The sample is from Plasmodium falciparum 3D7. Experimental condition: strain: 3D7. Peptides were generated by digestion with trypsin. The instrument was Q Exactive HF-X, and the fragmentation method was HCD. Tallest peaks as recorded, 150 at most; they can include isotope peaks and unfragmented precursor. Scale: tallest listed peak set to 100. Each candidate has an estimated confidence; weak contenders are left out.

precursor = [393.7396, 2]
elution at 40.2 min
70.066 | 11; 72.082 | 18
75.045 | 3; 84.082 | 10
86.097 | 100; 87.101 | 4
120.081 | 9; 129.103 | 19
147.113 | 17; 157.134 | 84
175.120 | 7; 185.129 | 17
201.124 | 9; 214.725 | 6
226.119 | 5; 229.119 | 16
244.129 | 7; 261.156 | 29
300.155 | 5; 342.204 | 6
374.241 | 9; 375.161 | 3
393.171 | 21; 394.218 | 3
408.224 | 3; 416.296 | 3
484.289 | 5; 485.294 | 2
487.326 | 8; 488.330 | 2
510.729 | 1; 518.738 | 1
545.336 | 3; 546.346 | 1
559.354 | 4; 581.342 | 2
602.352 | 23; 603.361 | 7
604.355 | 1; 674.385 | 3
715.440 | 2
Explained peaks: 147.113 y1+ +K, 261.156 y2+ +N, 374.241 y3+ +L, 487.326 y4+ +L, 602.352 y5+ +D, 715.440 y6+ +I, 185.129 b2+ +AI, 300.155 b3+ +D, 129.103 y1-H2O+, 244.129 y2-NH3+, 157.134 a2+, 201.124 internal ID-CO, 229.119 internal ID, 342.204 internal IDL, 84.082 immonium K-NH3, 86.097 immonium L/I, 87.101 immonium L/I iso1, 488.330 y4+ iso1, 603.361 y5+ iso1
Best hit: AIDLLNK [almost certain]
Chemical formula: C35H63N9O11
Explained intensity: 76%
Cleavages seen: 6 of 6
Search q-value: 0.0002
Observed mass: 785.465 Da
Order taken from the database: none